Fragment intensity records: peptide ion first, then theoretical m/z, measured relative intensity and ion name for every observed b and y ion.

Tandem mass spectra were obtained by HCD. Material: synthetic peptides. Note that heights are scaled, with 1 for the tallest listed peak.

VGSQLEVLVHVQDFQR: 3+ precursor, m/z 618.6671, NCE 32
productMz=157.097, height=0.27, ann=b2;
productMz=175.119, height=0.09, ann=y1;
productMz=244.129, height=0.15, ann=b3;
productMz=372.188, height=0.05, ann=b4;
productMz=450.246, height=0.34, ann=y3;
productMz=465.233, height=0.52, ann=y7^2+;
productMz=485.272, height=0.03, ann=b5;
productMz=514.767, height=0.33, ann=y8^2+;
productMz=565.273, height=0.15, ann=y4;
productMz=571.309, height=0.26, ann=y9^2+;
productMz=614.314, height=0.04, ann=b6;
productMz=620.844, height=0.41, ann=y10^2+;
productMz=685.365, height=0.61, ann=y11^2+;
productMz=693.331, height=0.46, ann=y5;
productMz=741.907, height=0.73, ann=y12^2+;
productMz=792.400, height=0.57, ann=y6;
productMz=805.936, height=0.10, ann=y13^2+;
productMz=840.441, height=0.03, ann=b15^2+;
productMz=849.452, height=0.12, ann=y14^2+;
productMz=877.963, height=0.51, ann=y15^2+;
productMz=929.459, height=1.00, ann=y7;
productMz=1028.527, height=0.48, ann=y8;
productMz=1141.611, height=0.35, ann=y9;
productMz=1240.680, height=0.18, ann=y10;
productMz=1369.722, height=0.10, ann=y11

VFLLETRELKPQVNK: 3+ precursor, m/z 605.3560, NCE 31
productMz=131.081, height=0.02, ann=y2^2+;
productMz=147.113, height=0.10, ann=y1;
productMz=247.144, height=0.39, ann=b2;
productMz=261.156, height=0.10, ann=y2;
productMz=293.171, height=0.02, ann=y5^2+;
productMz=360.224, height=0.12, ann=y3;
productMz=360.228, height=0.12, ann=b3;
productMz=585.336, height=0.24, ann=y5;
productMz=606.857, height=0.13, ann=y10^2+;
productMz=671.378, height=0.19, ann=y11^2+;
productMz=727.920, height=0.41, ann=y12^2+;
productMz=727.922, height=0.41, ann=b12^2+;
productMz=784.462, height=1.00, ann=y13^2+;
productMz=834.478, height=0.05, ann=b14^2+;
productMz=857.996, height=0.21, ann=y14^2+

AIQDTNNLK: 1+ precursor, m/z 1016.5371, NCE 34
productMz=147.113, height=0.12, ann=y1;
productMz=185.128, height=0.17, ann=b2;
productMz=260.197, height=0.17, ann=y2;
productMz=313.187, height=0.36, ann=b3;
productMz=374.240, height=0.56, ann=y3;
productMz=428.214, height=0.27, ann=b4;
productMz=488.283, height=0.70, ann=y4;
productMz=529.262, height=0.35, ann=b5;
productMz=589.330, height=1.00, ann=y5;
productMz=643.305, height=0.17, ann=b6;
productMz=704.357, height=0.58, ann=y6;
productMz=757.348, height=0.40, ann=b7;
productMz=832.416, height=0.41, ann=y7;
productMz=870.432, height=0.41, ann=b8;
productMz=945.500, height=0.06, ann=y8

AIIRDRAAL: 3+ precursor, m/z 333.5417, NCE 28
productMz=132.102, height=0.06, ann=y1;
productMz=185.128, height=0.02, ann=b2;
productMz=203.139, height=0.01, ann=y2;
productMz=351.206, height=0.29, ann=y6^2+;
productMz=363.224, height=0.03, ann=b6^2+;
productMz=398.743, height=0.04, ann=b7^2+;
productMz=407.748, height=1.00, ann=y7^2+;
productMz=430.277, height=0.02, ann=y4;
productMz=434.262, height=0.03, ann=b8^2+;
productMz=464.290, height=0.47, ann=y8^2+;
productMz=545.304, height=0.04, ann=y5;
productMz=569.341, height=0.01, ann=b5;
productMz=701.405, height=0.01, ann=y6;
productMz=796.479, height=0.01, ann=b7

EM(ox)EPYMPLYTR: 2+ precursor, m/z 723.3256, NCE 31
productMz=175.119, height=0.05, ann=y1;
productMz=276.167, height=0.06, ann=y2;
productMz=277.085, height=0.19, ann=b2;
productMz=325.187, height=0.03, ann=y5^2+;
productMz=390.707, height=0.02, ann=y6^2+;
productMz=406.128, height=0.06, ann=b3;
productMz=439.230, height=0.09, ann=y3;
productMz=520.765, height=0.08, ann=y8^2+;
productMz=552.314, height=0.03, ann=y4;
productMz=649.367, height=0.87, ann=y5;
productMz=780.407, height=0.25, ann=y6;
productMz=943.471, height=0.16, ann=y7;
productMz=1040.523, height=1.00, ann=y8;
productMz=1169.566, height=0.28, ann=y9

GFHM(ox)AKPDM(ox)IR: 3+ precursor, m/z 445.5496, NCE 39
productMz=175.119, height=0.63, ann=y1;
productMz=205.097, height=0.09, ann=b2;
productMz=288.203, height=0.20, ann=y2;
productMz=342.156, height=0.81, ann=b3;
productMz=388.210, height=0.12, ann=y6^2+;
productMz=423.729, height=0.04, ann=y7^2+;
productMz=435.238, height=0.24, ann=y3;
productMz=489.191, height=0.24, ann=b4;
productMz=497.246, height=0.10, ann=y8^2+;
productMz=550.265, height=0.34, ann=y4;
productMz=560.229, height=0.09, ann=b5;
productMz=647.318, height=1.00, ann=y5;
productMz=775.413, height=0.06, ann=y6;
productMz=846.450, height=0.09, ann=y7